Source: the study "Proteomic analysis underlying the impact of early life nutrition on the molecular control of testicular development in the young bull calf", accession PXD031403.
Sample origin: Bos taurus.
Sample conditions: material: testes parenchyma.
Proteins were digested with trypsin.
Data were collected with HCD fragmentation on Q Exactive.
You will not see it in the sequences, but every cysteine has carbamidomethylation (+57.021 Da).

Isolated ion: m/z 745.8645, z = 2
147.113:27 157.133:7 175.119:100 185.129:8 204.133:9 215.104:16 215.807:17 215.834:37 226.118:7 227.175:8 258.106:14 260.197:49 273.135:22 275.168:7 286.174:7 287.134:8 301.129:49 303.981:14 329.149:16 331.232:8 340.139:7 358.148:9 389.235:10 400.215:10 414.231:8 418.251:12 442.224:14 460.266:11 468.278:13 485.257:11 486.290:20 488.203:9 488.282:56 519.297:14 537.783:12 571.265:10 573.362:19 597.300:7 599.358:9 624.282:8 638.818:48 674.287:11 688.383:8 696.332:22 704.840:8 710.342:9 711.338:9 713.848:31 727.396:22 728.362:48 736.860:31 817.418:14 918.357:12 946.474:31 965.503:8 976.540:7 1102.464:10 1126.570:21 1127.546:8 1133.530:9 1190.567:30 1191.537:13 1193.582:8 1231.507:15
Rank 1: VDSDKEEDIAELK
ID confidence: firm
Mods: none | Elemental formula: C62H103N15O27 | Monoisotopic mass: 1489.7148 Da | Mass error: -0.2 ppm | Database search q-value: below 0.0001 | Source protein: Rap1 GTPase-GDP dissociation stimulator 1 (RAP1GDS1, Q04173) | Protein positions: 279-291 | Neutral mass: 1489.714 Da | Residues whose order the peaks leave open: S3-D4, I9-A10
Ion assignments: {"y2+": 260.197, "y11++": 638.818, "p-H2O++": 736.860, "y8+": 946.474, "y1+": 147.113, "y12++": 696.332, "y5+": 573.362, "b2+": 215.104, "y7+": 817.418, "b8+": 918.357, "y9++": 537.783, "b6+": 674.287, "y3+": 389.235, "y7-H2O++": 400.215, "y6+": 688.383}